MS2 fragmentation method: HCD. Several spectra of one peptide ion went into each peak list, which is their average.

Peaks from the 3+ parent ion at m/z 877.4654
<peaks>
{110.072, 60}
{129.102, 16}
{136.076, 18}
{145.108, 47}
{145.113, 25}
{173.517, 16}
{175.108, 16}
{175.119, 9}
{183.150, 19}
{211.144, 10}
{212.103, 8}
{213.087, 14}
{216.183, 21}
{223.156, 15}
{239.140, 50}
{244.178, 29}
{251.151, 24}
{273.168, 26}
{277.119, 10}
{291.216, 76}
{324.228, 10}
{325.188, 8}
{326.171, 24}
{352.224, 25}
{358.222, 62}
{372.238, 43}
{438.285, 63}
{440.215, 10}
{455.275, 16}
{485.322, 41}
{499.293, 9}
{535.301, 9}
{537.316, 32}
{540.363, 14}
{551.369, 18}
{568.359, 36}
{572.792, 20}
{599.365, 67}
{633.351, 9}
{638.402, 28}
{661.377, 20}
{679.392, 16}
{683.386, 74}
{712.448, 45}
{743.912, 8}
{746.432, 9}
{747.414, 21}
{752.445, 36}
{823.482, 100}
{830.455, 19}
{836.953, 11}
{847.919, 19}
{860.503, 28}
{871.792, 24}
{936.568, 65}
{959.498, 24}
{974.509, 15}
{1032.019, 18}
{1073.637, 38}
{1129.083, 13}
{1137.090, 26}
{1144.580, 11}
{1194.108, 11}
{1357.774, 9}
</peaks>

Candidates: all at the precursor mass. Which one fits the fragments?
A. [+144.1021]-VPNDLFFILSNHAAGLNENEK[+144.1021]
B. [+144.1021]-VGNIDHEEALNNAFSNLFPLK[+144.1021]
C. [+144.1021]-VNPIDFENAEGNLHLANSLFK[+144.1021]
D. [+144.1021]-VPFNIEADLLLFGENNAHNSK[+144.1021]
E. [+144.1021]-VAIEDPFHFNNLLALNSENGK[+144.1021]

Candidate C.

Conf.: near certain
Labelled peaks: [(291.216, "y1"), (438.285, "y2"), (551.369, "y3"), (638.402, "y4"), (752.445, "y5"), (823.482, "y6"), (936.568, "y7"), (537.316, "y8(2+)"), (1357.774, "y11"), (679.392, "y11(2+)"), (743.912, "y12(2+)"), (974.509, "y16(2+)"), (1032.019, "y17(2+)"), (1137.090, "y19(2+)"), (1194.108, "y20(2+)"), (244.178, "b1"), (358.222, "b2"), (455.275, "b3"), (568.359, "b4"), (683.386, "b5"), (830.455, "b6"), (959.498, "b7"), (1144.580, "b9"), (847.919, "b14(2+)"), (216.183, "a1"), (540.363, "a4"), (871.792, "prec-17(3+)"), (183.150, "internal PI-28"), (211.144, "internal PI"), (212.103, "internal NP"), (223.156, "internal LH-28"), (251.151, "internal LH"), (277.119, "internal FE"), (325.188, "internal NPI"), (326.171, "internal PID"), (440.215, "internal NPID"), (110.072, "immonium H"), (145.108, "whole tag")]